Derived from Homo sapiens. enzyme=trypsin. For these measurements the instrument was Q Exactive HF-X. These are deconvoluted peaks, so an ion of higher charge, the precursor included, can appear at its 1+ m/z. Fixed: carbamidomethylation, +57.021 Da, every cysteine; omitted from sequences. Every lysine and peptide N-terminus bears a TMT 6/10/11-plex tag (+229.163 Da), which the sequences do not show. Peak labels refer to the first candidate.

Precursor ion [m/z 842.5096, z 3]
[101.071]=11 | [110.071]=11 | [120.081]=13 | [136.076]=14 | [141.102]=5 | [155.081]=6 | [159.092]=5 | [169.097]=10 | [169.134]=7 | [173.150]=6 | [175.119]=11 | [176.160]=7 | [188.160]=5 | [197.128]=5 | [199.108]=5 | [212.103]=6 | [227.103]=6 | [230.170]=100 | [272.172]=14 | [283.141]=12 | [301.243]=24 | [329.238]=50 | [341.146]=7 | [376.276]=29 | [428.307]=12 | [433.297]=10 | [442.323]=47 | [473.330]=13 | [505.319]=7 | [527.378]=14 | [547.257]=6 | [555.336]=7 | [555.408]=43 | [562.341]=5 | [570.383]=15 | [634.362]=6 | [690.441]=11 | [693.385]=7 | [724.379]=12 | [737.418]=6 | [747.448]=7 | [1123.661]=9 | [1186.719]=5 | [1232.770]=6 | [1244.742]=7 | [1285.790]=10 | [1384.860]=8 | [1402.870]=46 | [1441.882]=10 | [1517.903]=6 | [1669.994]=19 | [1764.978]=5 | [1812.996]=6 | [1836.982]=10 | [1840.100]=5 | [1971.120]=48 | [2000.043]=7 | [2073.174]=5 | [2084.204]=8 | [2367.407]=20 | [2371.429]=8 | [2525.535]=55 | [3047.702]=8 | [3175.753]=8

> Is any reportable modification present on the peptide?
Modifications to report: none.

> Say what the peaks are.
{"376.28": "y1", "505.32": "y2", "634.36": "y3", "747.45": "y4", "1232.77": "y6", "1402.87": "y8", "1517.90": "y9", "1971.12": "y13", "2084.20": "y14", "329.24": "b1", "442.32": "b2", "555.41": "b3", "1123.66": "b8", "1384.86": "y8-H2O", "301.24": "a1", "2525.54": "p", "341.15": "internal PNE", "101.07": "imm Q", "230.17": "intact tag"}

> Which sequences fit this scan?
VLLPNEIDGLQKLEEK [99%]

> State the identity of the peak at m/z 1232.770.
The ion at m/z 1232.770 is y6, corresponding to the last 6 residues (QKLEEK), charge 1+.